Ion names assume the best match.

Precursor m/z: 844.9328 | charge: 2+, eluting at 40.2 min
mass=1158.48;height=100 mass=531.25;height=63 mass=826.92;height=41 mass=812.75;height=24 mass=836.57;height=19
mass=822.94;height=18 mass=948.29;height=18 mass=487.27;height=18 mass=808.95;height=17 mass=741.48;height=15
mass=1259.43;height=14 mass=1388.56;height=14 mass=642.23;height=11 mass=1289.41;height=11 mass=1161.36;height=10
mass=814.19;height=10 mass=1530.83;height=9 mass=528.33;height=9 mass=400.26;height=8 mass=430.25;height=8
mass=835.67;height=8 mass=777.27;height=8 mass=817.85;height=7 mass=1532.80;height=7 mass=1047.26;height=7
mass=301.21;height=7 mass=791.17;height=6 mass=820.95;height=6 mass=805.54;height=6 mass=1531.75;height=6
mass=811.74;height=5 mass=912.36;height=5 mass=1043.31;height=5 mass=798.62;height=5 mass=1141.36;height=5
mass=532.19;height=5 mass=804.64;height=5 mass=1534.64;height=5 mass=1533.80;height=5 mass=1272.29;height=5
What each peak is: 430.25 is y4; 531.25 is y5; 777.27 is y7; 948.29 is y9; 1047.26 is y10; 1161.36 is y11; 1289.41 is y12; 1388.56 is y13; 301.21 is b1; 400.26 is b2; 528.33 is b3; 642.23 is b4; 741.48 is b5; 912.36 is b7; 1043.31 is b8; 1158.48 is b9; 1259.43 is b10; 1141.36 is b9-NH3; 532.19 is y5 iso1
Sequence: (tmt)-AVQNVGNMDTPASR - near certain
Elemental formula: C66[13C]4H118N21[15N]O24S; Error: -0.2 ppm; Bonds covered: 9 of 13; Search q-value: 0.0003; Measured neutral mass: 1687.851 Da

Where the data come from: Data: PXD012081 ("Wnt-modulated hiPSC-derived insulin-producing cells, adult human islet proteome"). The origin of the sample is Homo sapiens. The protein sample was treated with trypsin for digestion. Precursors were fragmented using CID; instrument: Orbitrap Fusion. The fragment scans are low resolution (about ±0.5 m/z).